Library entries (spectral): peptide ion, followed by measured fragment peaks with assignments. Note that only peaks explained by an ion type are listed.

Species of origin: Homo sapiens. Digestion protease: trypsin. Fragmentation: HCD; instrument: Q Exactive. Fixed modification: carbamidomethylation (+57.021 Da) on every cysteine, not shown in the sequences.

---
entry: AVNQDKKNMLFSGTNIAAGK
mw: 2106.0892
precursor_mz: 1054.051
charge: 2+
mz_values: [129.1022, 143.1177, 204.1340, 243.1086, 275.1710, 285.1548, 346.2078, 358.1348, 459.2908, 528.2389, 573.3342, 731.4044, 784.4306, 790.4347, 818.4343, 824.9061, 881.4494, 898.4767, 908.4549, 916.9695, 952.4858, 965.5028, 968.9967, 1029.5082, 1045.0458, 1045.5389, 1078.5889, 1142.5931, 1209.6294, 1289.6631, 1323.6716, 1376.6969, 1451.7640, 1579.8612, 1761.8938]
intensity_values: [272, 151, 332, 258, 590, 176, 785, 283, 168, 290, 201, 282, 323, 279, 530, 408, 245, 168, 155, 216, 204, 534, 422, 263, 486, 999, 326, 411, 286, 329, 608, 191, 471, 227, 214]
annotation: ["y1-H2O", "a2", "y2", "internal NQ", "y3", "b3", "y4", "internal NQD", "y5", "b5", "y6", "y8", "b7", "y15^2", "y9", "b15^2", "b16^2", "b8", "b17-NH3^2", "b17^2", "b18^2", "y10", "y18^2", "b9", "precursor-H2O^2", "precursor-NH3^2", "y11", "b10", "y12", "b11", "y13", "b12", "y14", "y15", "b16"]
Est. probability: 99%

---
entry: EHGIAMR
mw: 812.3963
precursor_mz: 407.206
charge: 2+
mz_values: [110.0713, 175.1187, 249.0979, 267.1083, 306.1188, 342.6833, 377.1957, 398.1988, 490.2807, 547.3008]
intensity_values: [465, 236, 301, 173, 125, 295, 192, 115, 103, 999]
annotation: ["H immonium", "y1", "b2-H2O", "b2", "b3-H2O", "y6^2", "y3", "precursor-H2O^2", "y4", "y5"]
Est. probability: 99%

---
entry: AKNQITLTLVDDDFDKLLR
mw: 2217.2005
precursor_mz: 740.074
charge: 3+
mz_values: [101.0712, 120.0808, 175.1187, 183.1126, 200.1392, 529.3808, 618.3164, 656.3729, 791.4762, 906.4992, 1021.5320, 1136.5573, 1235.6252, 1348.7097, 1449.7493]
intensity_values: [230, 999, 567, 219, 293, 286, 190, 259, 241, 188, 291, 804, 494, 206, 180]
annotation: ["Q immonium", "F immonium", "y1", "b2-NH3", "b2", "y4", "y10^2", "b6", "y6", "y7", "y8", "y9", "y10", "y11", "y12"]
Est. probability: 99%

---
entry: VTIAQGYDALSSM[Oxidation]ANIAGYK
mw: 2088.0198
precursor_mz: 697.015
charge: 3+
mz_values: [129.1021, 136.0754, 147.1125, 173.1283, 183.1127, 200.1028, 201.1232, 296.1964, 310.1756, 336.1184, 367.1971, 385.2435, 407.1554, 438.2339, 464.1768, 513.3028, 551.3185, 665.3599, 736.3968, 819.4340, 848.4213, 883.4315, 901.4388, 906.4662, 919.4507, 970.4639, 993.4972, 1057.4957, 1106.5846, 1170.5793]
intensity_values: [121, 228, 182, 233, 155, 120, 310, 325, 108, 151, 338, 131, 94, 470, 127, 102, 166, 342, 679, 184, 999, 279, 166, 272, 210, 393, 515, 700, 94, 124]
annotation: ["y1-H2O", "Y immonium", "y1", "a2", "b2-H2O", "internal AQ", "b2", "b3-H2O", "y2", "internal GYD", "y3", "b4", "internal GYDA", "y4", "internal QGYD", "b5", "y5", "y6", "y7", "y8-CH4SO", "b8", "y8", "b9-H2O", "y9-CH4SO", "b9", "y9", "y10-CH4SO", "y10", "y11-CH4SO", "y11"]
Est. probability: 99%

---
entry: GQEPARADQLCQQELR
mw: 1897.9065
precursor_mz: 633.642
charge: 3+
mz_values: [133.0428, 158.0921, 169.0604, 175.1186, 186.0870, 242.1493, 288.2024, 298.1030, 315.1291, 417.2446, 511.2607, 545.3030, 622.2915, 639.3188, 656.3347, 673.3605, 744.3694, 784.3841, 792.8959, 816.3663, 825.3803, 833.3906, 848.4120, 857.4172, 946.4749, 953.4410, 1057.5054, 1066.5247, 1074.5321]
intensity_values: [44, 30, 216, 94, 348, 38, 92, 62, 77, 39, 90, 82, 29, 51, 43, 143, 28, 107, 999, 33, 43, 259, 131, 437, 64, 97, 40, 44, 80]
annotation: ["C(cam) immonium", "a2", "b2-NH3", "y1", "b2", "internal QL", "y2", "b3-NH3", "b3", "y3", "internal PARAD", "y4", "b6-NH3", "b6", "y5-NH3", "y5", "y12^2", "y13-NH3^2", "y13^2", "y6-NH3", "b8", "y6", "y14-H2O^2", "y14^2", "y7", "b9", "y8-NH3", "b10", "y8"]
Est. probability: 99%